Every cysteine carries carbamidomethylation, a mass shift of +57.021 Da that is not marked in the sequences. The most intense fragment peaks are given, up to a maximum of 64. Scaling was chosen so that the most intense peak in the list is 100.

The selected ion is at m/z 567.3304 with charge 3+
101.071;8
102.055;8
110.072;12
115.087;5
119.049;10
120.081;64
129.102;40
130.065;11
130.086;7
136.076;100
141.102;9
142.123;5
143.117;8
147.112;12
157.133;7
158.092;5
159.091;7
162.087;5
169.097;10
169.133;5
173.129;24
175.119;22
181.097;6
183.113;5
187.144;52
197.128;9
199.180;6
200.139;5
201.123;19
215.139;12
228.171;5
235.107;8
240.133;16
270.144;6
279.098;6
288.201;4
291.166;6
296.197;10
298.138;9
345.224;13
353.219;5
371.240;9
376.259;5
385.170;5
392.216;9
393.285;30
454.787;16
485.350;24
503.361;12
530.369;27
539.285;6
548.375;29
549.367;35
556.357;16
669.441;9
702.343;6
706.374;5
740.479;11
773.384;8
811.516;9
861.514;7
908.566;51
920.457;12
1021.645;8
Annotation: 175.119 y1 +R | 371.240 y3 +PV | 556.357 y5 +GK | 669.441 y6 +L | 740.479 y7 +A | 811.516 y8 +A | 908.566 y9 +P | 454.787 y9++ | 1021.645 y10 +L | 279.098 b2 +YN[Deamidated] | 158.092 y1-NH3 | 240.133 internal-PAA | 353.219 internal-LPAA | 136.076 Y immonium
Peptide matches: {"YN[Deamidated]SLSILPAALGKPVR": "secure"}
Mods: deamidation on N2
Molecular formula: C78H130N20O22
Calculated mass: 1698.9669 Da
Error: +1.5 ppm
Intensity explained: 30%
Bonds covered: 9 of 15
Source protein: Prostamide/prostaglandin F synthase (PRXL2B, Q8TBF2)
Position in protein: 108-123
Taxon: Homo sapiens
Precursor neutral mass: 1698.969 Da

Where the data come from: Sample origin: Homo sapiens. Conditions of this sample: strain: HUVEC (primary human umbilical vein endothelial cells); material: endothelial cells; treatment: interleukin 1-beta; extract: cytoplasmic fraction; method: Q Exactive, data-dependent acquisition, label-free. Digestion was done with trypsin. Fragmentation method: HCD.